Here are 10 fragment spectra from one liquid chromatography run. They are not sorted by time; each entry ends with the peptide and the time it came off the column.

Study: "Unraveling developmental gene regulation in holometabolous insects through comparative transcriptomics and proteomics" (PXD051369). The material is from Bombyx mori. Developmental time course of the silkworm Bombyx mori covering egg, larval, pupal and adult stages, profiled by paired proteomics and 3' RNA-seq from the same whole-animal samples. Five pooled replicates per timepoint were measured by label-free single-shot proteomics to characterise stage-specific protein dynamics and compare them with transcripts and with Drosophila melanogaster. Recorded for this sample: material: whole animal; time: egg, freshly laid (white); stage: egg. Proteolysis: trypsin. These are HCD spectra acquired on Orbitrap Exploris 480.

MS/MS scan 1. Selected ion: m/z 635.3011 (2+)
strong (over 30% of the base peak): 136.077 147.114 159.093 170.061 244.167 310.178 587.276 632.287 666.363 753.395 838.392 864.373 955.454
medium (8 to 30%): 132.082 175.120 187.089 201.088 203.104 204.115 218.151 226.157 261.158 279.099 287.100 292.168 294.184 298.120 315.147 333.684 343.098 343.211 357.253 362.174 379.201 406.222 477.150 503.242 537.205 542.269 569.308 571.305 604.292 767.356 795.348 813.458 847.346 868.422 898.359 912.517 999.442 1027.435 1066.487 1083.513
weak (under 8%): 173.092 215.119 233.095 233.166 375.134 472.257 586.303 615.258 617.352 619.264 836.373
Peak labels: 159.093 -> imm(W) | 175.120 -> y(1) | 298.120 -> b(2)-17 | 315.147 -> b(2) | 333.684 -> y(6)^2 | 343.211 -> y(3) | 472.257 -> y(4) | 569.308 -> y(5) | 666.363 -> y(6) | 753.395 -> y(7) | 868.422 -> y(8) | 955.454 -> y(9) | 1066.487 -> y(10)-17 | 1083.513 -> y(10)
Putative peptide: WQSDSPPEPAR
Confidence in the match: 0.99
Recorded at 44.6 min

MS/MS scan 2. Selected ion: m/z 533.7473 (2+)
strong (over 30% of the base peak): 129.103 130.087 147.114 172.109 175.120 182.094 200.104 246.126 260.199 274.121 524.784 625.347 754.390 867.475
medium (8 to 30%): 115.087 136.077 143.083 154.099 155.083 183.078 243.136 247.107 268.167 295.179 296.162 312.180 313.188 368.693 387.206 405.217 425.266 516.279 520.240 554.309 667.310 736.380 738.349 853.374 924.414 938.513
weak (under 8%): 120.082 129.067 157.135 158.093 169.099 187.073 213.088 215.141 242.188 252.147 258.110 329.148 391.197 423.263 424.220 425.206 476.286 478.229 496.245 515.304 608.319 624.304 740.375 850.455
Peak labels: 115.087 -> a(2) | 120.082 -> imm(F) | 143.083 -> b(2) | 158.093 -> y(1)-17 | 175.120 -> y(1) | 329.148 -> b(4) | 391.197 -> y(3) | 520.240 -> y(4) | 667.310 -> y(5) | 738.349 -> y(6) | 853.374 -> y(7) | 924.414 -> y(8)
Putative peptide: AAADAFESER
Confidence in the match: 0.99
Likely co-fragmented peptide: QAIEAEIHR (2+), giving 200.104 -> b(2) | 312.180 -> y(2) | 313.188 -> b(3) | 425.266 -> y(3) | 554.309 -> y(4) | 625.347 -> y(5) | 754.390 -> y(6) | 867.475 -> y(7) | 938.513 -> y(8)
Recorded at 39.7 min

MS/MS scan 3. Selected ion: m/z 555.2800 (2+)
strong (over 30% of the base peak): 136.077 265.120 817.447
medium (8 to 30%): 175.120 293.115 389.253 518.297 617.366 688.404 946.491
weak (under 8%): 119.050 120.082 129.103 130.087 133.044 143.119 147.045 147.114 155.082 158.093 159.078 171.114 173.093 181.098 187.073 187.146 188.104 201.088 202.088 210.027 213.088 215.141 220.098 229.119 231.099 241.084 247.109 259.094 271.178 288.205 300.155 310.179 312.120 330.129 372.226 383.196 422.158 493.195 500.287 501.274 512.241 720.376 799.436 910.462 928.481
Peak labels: 136.077 -> imm(Y) | 143.119 -> internal-AV-28 | 158.093 -> y(1)-17 | 171.114 -> internal-AV | 173.093 -> internal-EA-28 | 175.120 -> y(1) | 187.146 -> internal-TI-28 | 201.088 -> internal-EA | 213.088 -> internal-ET-18 | 215.141 -> internal-TI | 229.119 -> internal-VE | 231.099 -> internal-ET | 241.084 -> internal-EE-18 | 259.094 -> internal-EE | 265.120 -> a(2) | 271.178 -> y(2)-17 | 288.205 -> y(2) | 293.115 -> b(2) | 300.155 -> internal-EAV | 372.226 -> y(3)-17 | 389.253 -> y(3) | 422.158 -> b(3) | 493.195 -> b(4) | 500.287 -> y(4)-18 | 501.274 -> y(4)-17 | 518.297 -> y(4) | 617.366 -> y(5) | 688.404 -> y(6) | 799.436 -> y(7)-18 | 817.447 -> y(7) | 928.481 -> y(8)-18 | 946.491 -> y(8)
Putative peptide: YEEAVETIR
Confidence in the match: 0.99
Recorded at 49.7 min

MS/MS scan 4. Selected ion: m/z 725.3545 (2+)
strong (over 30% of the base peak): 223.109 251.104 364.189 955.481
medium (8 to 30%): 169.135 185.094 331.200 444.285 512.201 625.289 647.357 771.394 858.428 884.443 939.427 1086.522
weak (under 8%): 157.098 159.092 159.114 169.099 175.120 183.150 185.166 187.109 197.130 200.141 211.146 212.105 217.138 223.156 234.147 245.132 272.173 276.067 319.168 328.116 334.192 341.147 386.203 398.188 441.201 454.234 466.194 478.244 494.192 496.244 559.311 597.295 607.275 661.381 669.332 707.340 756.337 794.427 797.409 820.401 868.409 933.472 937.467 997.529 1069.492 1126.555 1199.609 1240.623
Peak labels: 157.098 -> internal-PS-28 | 183.150 -> internal-LP-28 | 185.094 -> internal-PS | 211.146 -> internal-LP | 217.138 -> internal-LM-28 | 223.109 -> a(2) | 234.147 -> y(2) | 245.132 -> internal-LM | 251.104 -> b(2) | 328.116 -> internal-PDD | 331.200 -> y(3) | 364.189 -> b(3) | 386.203 -> y(7)^2 | 441.201 -> internal-PDDL | 444.285 -> y(4) | 478.244 -> y(9)^2 | 512.201 -> internal-PSPDD | 559.311 -> y(5) | 625.289 -> internal-PSPDDL | 771.394 -> y(7) | 858.428 -> y(8) | 937.467 -> y(9)-18 | 955.481 -> y(9) | 1069.492 -> y(10)-17 | 1086.522 -> y(10) | 1199.609 -> y(11)
Putative peptide: SYLMPSPDDLPSK
Confidence in the match: 0.99
Recorded at 85.3 min

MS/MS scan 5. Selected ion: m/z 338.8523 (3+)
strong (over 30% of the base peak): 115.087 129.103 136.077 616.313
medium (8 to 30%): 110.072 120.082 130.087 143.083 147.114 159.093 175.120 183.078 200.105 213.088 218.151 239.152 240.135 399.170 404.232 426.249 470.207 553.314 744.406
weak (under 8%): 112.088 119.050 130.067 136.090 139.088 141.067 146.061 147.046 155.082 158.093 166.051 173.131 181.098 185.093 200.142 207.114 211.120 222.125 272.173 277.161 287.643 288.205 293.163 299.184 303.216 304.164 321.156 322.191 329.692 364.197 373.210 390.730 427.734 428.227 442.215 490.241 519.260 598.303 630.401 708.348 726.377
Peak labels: 115.087 -> a(2) | 129.103 -> y(1)-18 | 130.087 -> y(1)-17 | 143.083 -> b(2) | 147.114 -> y(1) | 159.093 -> imm(W) | 200.142 -> y(2)-18 | 218.151 -> y(2) | 240.135 -> b(5)-17^2 | 364.197 -> y(6)-17^2 | 399.170 -> internal-PDW | 404.232 -> y(3) | 427.734 -> y(7)-18^2 | 428.227 -> y(7)-17^2 | 470.207 -> internal-PDWA | 519.260 -> y(4) | 598.303 -> y(5)-18 | 616.313 -> y(5) | 744.406 -> y(6)
Putative peptide: AAQKPDWAK
Confidence in the match: 0.99
Recorded at 30.1 min

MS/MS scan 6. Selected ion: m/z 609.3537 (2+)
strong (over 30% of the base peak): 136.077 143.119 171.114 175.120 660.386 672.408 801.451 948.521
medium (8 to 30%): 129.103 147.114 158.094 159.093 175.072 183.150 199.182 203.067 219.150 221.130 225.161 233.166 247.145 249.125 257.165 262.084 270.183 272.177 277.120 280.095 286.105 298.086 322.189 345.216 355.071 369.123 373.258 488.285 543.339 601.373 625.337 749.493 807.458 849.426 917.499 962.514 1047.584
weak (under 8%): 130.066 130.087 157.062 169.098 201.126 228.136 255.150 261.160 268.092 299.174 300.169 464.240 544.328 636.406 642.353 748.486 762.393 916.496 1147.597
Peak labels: 143.119 -> a(2) | 158.094 -> y(1)-17 | 171.114 -> b(2) | 175.120 -> y(1) | 219.150 -> internal-VF-28 | 247.145 -> internal-VF | 249.125 -> internal-FE-28 | 257.165 -> y(2)-17 | 270.183 -> b(3) | 277.120 -> internal-FE | 373.258 -> y(3) | 488.285 -> y(4) | 601.373 -> y(5) | 672.408 -> y(6) | 801.451 -> y(7) | 948.521 -> y(8) | 1047.584 -> y(9)
Putative peptide: GLVFEALDVVR
Confidence in the match: 0.99
Recorded at 109.5 min

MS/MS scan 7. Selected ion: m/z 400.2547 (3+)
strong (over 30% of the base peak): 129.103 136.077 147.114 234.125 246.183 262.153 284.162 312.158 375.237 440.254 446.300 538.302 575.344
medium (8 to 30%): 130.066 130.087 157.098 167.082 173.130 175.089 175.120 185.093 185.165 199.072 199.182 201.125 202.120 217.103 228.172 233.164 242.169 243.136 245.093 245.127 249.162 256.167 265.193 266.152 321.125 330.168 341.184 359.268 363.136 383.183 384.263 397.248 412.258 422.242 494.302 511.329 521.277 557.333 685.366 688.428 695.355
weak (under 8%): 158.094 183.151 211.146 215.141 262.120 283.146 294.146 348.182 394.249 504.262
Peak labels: 129.103 -> y(1)-18 | 130.087 -> y(1)-17 | 147.114 -> y(1) | 211.146 -> b(2)-17 | 215.141 -> y(4)-17^2 | 228.172 -> b(2) | 246.183 -> y(2) | 256.167 -> b(5)^2 | 266.152 -> internal-PSV-18 | 284.162 -> internal-PSV | 312.158 -> internal-IES-18 | 330.168 -> internal-IES | 359.268 -> y(3) | 384.263 -> a(4) | 394.249 -> y(7)^2 | 397.248 -> internal-PSVI | 412.258 -> b(4) | 446.300 -> y(4) | 494.302 -> b(5)-17 | 511.329 -> b(5) | 557.333 -> y(5)-18 | 575.344 -> y(5) | 688.428 -> y(6)
Putative peptide: VKPSVIESIVK
Confidence in the match: 0.99
Recorded at 71.1 min

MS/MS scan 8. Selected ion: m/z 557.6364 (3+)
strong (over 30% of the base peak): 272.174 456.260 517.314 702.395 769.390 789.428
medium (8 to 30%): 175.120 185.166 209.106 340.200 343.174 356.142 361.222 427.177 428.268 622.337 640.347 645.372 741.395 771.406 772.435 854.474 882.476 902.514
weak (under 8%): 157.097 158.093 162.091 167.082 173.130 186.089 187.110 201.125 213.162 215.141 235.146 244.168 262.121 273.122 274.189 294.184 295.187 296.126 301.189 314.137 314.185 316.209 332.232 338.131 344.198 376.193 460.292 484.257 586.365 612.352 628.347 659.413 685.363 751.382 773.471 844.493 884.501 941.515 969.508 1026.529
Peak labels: 157.097 -> internal-GV | 158.093 -> y(1)-17 | 173.130 -> internal-LS-28 | 175.120 -> y(1) | 186.089 -> internal-GQ | 187.110 -> internal-VS | 201.125 -> internal-LS | 273.122 -> internal-SGQ | 274.189 -> y(2) | 296.126 -> internal-PSE-18 | 314.137 -> internal-PSE | 314.185 -> y(6)-18^2 | 343.174 -> b(3) | 344.198 -> y(3)-17 | 361.222 -> y(3) | 376.193 -> b(7)-18^2 | 428.268 -> a(4) | 456.260 -> b(4) | 460.292 -> y(4) | 517.314 -> y(5) | 612.352 -> a(6) | 622.337 -> b(6)-18 | 628.347 -> y(6)-17 | 640.347 -> b(6) | 645.372 -> y(6) | 685.363 -> y(7)-17 | 702.395 -> y(7) | 741.395 -> a(7) | 751.382 -> b(7)-18 | 769.390 -> b(7) | 789.428 -> y(8) | 882.476 -> b(8) | 884.501 -> y(9)-18 | 902.514 -> y(9) | 941.515 -> a(9) | 969.508 -> b(9) | 1026.529 -> b(10)
Putative peptide: RGEIPSELSGQGVSVR
Confidence in the match: 0.99
Recorded at 61.8 min

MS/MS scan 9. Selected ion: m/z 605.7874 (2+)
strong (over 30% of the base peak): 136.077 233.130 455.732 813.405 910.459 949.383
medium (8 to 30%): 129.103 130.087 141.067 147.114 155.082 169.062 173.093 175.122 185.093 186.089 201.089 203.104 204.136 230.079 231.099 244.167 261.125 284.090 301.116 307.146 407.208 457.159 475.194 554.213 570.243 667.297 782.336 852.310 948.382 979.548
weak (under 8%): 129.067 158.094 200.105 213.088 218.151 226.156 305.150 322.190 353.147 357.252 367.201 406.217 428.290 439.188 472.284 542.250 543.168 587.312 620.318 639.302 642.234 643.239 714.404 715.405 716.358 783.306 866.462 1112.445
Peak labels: 129.103 -> y(1)-18 | 130.087 -> y(1)-17 | 147.114 -> y(1) | 158.094 -> a(2) | 169.062 -> b(2)-17 | 186.089 -> b(2) | 226.156 -> y(2)-18 | 244.167 -> y(2) | 284.090 -> b(3)-17 | 301.116 -> b(3) | 357.252 -> y(3) | 407.208 -> y(7)^2 | 439.188 -> internal-DPPE | 455.732 -> y(8)^2 | 457.159 -> internal-PEDD | 472.284 -> y(4) | 554.213 -> internal-PPEDD | 570.243 -> internal-PEDDL | 587.312 -> y(5) | 667.297 -> internal-PPEDDL | 716.358 -> y(6) | 813.405 -> y(7) | 910.459 -> y(8)
Putative peptide: ANDPPEDDLPK
Confidence in the match: 0.99
Recorded at 47.5 min

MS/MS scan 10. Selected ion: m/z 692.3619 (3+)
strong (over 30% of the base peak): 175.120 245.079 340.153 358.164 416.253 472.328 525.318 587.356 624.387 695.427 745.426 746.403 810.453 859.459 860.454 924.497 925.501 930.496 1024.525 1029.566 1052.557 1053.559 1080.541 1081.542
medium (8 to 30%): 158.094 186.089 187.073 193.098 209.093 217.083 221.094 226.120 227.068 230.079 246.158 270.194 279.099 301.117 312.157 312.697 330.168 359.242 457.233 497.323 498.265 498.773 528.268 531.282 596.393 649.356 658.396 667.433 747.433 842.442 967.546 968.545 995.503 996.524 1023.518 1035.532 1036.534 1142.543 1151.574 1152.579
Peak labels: 158.094 -> y(1)-17 | 175.120 -> y(1) | 186.089 -> internal-NA | 187.073 -> internal-AD | 193.098 -> internal-GY-28 | 221.094 -> internal-GY | 230.079 -> internal-DN | 246.158 -> y(2) | 270.194 -> b(2) | 279.099 -> internal-YD | 301.117 -> internal-ADN | 312.697 -> b(6)^2 | 359.242 -> y(3) | 472.328 -> y(4) | 497.323 -> a(5) | 525.318 -> b(5) | 587.356 -> y(5) | 596.393 -> a(6) | 624.387 -> b(6) | 658.396 -> y(6) | 667.433 -> a(7) | 695.427 -> b(7) | 745.426 -> y(7) | 810.453 -> b(8) | 842.442 -> y(8)-18 | 860.454 -> y(8) | 924.497 -> b(9) | 925.501 -> b(9) M+1 | 1023.518 -> y(9) | 1035.532 -> b(11)-17 | 1036.534 -> b(11)-17 M+1 | 1052.557 -> b(11) | 1080.541 -> y(10) | 1151.574 -> y(11)
Putative peptide: RLPSAVADNAGYDSADLIAR
Confidence in the match: 0.99
Recorded at 79.2 min